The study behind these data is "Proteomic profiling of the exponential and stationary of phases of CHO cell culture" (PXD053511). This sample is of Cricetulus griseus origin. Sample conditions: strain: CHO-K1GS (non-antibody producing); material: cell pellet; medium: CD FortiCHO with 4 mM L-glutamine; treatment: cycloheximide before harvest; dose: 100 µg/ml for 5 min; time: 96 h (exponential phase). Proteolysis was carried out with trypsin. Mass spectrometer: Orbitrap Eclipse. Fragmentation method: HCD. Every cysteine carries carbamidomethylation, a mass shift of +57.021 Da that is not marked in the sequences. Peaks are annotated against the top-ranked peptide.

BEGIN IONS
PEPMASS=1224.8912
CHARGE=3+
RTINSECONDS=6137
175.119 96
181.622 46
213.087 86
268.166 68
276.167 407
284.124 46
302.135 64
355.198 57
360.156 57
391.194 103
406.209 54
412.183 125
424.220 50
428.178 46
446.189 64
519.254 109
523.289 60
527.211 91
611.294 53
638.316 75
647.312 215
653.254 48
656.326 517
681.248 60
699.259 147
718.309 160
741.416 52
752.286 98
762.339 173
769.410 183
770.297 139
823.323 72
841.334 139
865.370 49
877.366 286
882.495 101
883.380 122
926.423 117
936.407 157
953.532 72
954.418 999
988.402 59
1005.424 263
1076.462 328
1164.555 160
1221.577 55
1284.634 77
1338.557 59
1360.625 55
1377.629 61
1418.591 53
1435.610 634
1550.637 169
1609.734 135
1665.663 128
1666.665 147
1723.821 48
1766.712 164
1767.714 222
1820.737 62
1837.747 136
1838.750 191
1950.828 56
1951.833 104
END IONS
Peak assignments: 175.12 [y1]; 276.17 [y2]; 391.19 [y3]; 519.25 [y4]; 647.31 [y5]; 762.34 [y6]; 877.37 [y7]; 1005.42 [y8]; 1076.46 [y9]; 1338.56 [y11]; 1435.61 [y12]; 718.31 [y12++]; 1550.64 [y13]; 1665.66 [y14]; 1766.71 [y15]; 1837.75 [y16]; 1950.83 [y17]; 770.30 [b8]; 841.33 [b9]; 954.42 [b10]; 1164.56 [b12]; 1221.58 [b13]; 1609.73 [b17]; 988.40 [y8-NH3]; 1418.59 [y12-NH3]; 1820.74 [y16-NH3]; 752.29 [b8-H2O]; 823.32 [b9-H2O]; 936.41 [b10-H2O]; 1377.63 [b15-H2O]; 926.42 [a10]; 213.09 [internal DP]; 268.17 [internal PLG]; 284.12 [internal PGE]; 302.14 [internal SVD]; 355.20 [internal PLGS]; 360.16 [internal PDF]; 412.18 [internal PGEQ]; 527.21 [internal PGEQD]; 1666.67 [y14 iso1]; 1767.71 [y15 iso1]; 1838.75 [y16 iso1]; 1951.83 [y17 iso1]
Assignment: APGEQDGDALPLGSSVDILATDDPDFAQDDQQDTR - 0.99
Mods: none
Precursor mass error: +4.6 ppm
Matched intensity: 78%
Neutral mass: 3671.652 Da
Residues the ladder does not order: A1-D8, P11-L12, S14-D17, D25-F26